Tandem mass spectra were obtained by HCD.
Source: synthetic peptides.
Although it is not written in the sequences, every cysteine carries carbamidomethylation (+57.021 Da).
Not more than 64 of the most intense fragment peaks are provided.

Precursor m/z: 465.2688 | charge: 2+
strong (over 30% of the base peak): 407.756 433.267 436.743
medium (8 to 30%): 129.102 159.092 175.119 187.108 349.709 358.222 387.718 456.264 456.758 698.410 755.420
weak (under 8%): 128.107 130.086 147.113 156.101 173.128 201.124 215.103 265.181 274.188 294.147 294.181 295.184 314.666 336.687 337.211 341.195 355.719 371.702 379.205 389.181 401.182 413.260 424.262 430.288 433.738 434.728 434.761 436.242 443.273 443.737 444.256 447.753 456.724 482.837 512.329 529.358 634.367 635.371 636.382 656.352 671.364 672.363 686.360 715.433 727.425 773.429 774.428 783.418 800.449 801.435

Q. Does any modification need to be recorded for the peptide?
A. No, none.

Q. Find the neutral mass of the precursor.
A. The calculation (m/z − 1.00728) × 2 returns 928.523 Da.

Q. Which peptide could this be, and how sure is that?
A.
  DVWVRVR (confidence 0.99)

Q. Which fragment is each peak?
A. immonium W 159.092, y1 175.119, a2 187.108, b2 215.103, y4^2+ 265.181, y2 274.188, y5-NH3^2+ 349.709, y5^2+ 358.222, b3 401.182, y6^2+ 407.756, y3-NH3 413.260, y3 430.288, precursor-H2O^2+ 456.264, precursor-NH3^2+ 456.758, y4-NH3 512.329, y4 529.358, b5 656.352, y5-NH3 698.410, y5 715.433, a6 727.425, b6 755.420

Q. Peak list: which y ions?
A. y1, y2, y3, y4, y5 and y6.

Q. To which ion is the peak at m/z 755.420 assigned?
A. Peak m/z 755.420 -> b6: the first 6 residues (DVWVRV), charge 1+.

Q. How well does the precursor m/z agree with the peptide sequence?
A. m/z (calc) = 465.2694; error = -1.3 ppm.

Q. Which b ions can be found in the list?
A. b2, b3, b5 and b6.